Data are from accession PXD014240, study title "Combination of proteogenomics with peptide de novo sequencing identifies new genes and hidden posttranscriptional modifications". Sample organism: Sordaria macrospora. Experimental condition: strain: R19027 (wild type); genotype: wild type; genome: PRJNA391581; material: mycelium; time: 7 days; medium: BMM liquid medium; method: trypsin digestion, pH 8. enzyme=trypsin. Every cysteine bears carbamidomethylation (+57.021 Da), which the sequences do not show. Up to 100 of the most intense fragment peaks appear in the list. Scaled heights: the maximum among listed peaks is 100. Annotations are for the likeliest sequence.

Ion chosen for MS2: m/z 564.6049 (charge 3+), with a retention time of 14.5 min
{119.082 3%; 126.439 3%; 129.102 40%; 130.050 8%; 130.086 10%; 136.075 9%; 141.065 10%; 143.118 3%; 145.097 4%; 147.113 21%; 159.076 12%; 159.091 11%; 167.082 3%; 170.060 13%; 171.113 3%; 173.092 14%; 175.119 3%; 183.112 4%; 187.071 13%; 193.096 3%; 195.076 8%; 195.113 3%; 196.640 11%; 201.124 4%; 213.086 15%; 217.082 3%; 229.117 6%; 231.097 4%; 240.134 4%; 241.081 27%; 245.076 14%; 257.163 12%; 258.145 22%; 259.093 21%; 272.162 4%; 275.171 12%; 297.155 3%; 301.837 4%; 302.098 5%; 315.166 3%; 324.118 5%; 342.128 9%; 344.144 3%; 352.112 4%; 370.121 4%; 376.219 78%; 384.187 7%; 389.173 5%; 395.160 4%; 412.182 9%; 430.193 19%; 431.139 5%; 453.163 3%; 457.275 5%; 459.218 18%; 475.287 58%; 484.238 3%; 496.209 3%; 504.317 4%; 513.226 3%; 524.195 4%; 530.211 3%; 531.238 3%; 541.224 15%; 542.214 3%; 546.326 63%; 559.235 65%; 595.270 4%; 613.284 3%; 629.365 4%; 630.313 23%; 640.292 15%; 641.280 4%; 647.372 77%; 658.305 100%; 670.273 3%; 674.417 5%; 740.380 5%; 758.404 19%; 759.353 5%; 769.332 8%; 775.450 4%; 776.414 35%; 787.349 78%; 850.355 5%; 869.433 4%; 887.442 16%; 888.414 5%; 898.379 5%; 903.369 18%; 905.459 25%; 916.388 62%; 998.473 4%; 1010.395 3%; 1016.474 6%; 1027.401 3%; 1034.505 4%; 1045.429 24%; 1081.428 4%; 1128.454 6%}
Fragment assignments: {"y1": 147.113, "y2": 275.171, "y3": 376.219, "y4": 475.287, "y5": 546.326, "y6": 647.372, "y7": 776.414, "y8": 905.459, "y9": 1034.505, "b3": 315.166, "b4": 430.193, "b5": 559.235, "b6": 658.305, "b7": 787.349, "b8": 916.388, "b9": 1045.429, "y1-H2O": 129.102, "y1-NH3": 130.086, "y2-H2O": 257.163, "y2-NH3": 258.145, "y4-H2O": 457.275, "y6-H2O": 629.365, "y7-H2O": 758.404, "y8-H2O": 887.442, "b3-H2O": 297.155, "b4-H2O": 412.182, "b5-H2O": 541.224, "b5-NH3": 542.214, "b6-H2O": 640.292, "b6-NH3": 641.280, "b7-H2O": 769.332, "b8-H2O": 898.379, "a5": 531.238, "a6": 630.313, "a7": 759.353, "internal AV-CO": 143.118, "internal TA-CO": 145.097, "internal GE-CO": 159.076, "internal AV": 171.113, "internal TA": 173.092, "internal VT-H2O": 183.112, "internal GE": 187.071, "internal VT": 201.124, "internal ET-H2O": 213.086, "internal ED-CO": 217.082, "internal EV": 229.117, "internal ET": 231.097, "internal EE-H2O": 241.081, "internal ED": 245.076, "internal EE": 259.093, "internal TAV": 272.162, "internal GED": 302.098, "internal DEV": 344.144, "internal GEDE": 431.139}
Possible sequences:
1. KGEDEVEEETAVTQK 0.99
Modified residues: none | Formula: C69H114N18O31 | Monoisotopic mass: 1690.7897 Da | Mass error: +1.8 ppm | Matched intensity: 81% | Bonds covered: 12 of 14 | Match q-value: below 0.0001 | Measured neutral mass: 1690.793 Da | Stretches of unproven order: K1-E3